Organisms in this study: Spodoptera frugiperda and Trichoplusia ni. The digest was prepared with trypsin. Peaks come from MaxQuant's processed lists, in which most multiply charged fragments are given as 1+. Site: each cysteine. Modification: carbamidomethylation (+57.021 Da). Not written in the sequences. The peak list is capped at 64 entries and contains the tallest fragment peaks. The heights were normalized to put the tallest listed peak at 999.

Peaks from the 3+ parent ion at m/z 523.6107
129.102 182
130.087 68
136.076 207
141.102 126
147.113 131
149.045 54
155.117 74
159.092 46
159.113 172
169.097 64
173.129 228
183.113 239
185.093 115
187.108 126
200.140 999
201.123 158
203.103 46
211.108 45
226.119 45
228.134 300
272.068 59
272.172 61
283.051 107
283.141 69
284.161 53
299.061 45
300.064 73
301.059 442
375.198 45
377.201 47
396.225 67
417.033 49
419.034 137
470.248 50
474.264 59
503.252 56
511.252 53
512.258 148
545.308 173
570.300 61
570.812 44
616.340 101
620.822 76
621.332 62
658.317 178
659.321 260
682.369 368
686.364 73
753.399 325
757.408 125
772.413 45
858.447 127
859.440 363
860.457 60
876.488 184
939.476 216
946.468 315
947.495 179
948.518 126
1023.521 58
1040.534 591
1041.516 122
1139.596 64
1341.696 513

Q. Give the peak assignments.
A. 200.140 [a2], 1040.534 [y9], 1341.696 [y12], 682.369 [y6], 753.399 [y7], 228.134 [b2], 183.113 [internal TV-18], 173.129 [internal TV-28], 939.476 [y8], 129.102 [y1-18], 545.308 [y5], 201.123 [internal TV], 512.258 [y9-17^2], 147.113 [y1], 185.093 [internal TT-18], 620.822 [y11^2], 130.087 [y1-17], 1139.596 [y10], 570.300 [y10^2], 474.264 [y4], 470.248 [y8^2], 377.201 [y7^2], 203.103 [internal TT], 159.092 [immonium W], 211.108 [b2-17], 375.198 [y3]

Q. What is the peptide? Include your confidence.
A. NLTTVTWAHAVNNK
Reliability: 0.99

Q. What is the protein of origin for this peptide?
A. Protein FAM151B isoform X1 (LOC113497457, A0A7E5VWZ6, Trichoplusia ni), residues 23 to 36.

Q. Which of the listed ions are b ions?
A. b2.

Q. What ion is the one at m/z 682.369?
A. Peak m/z 682.369 -> y6: the last 6 residues (HAVNNK), charge 1+.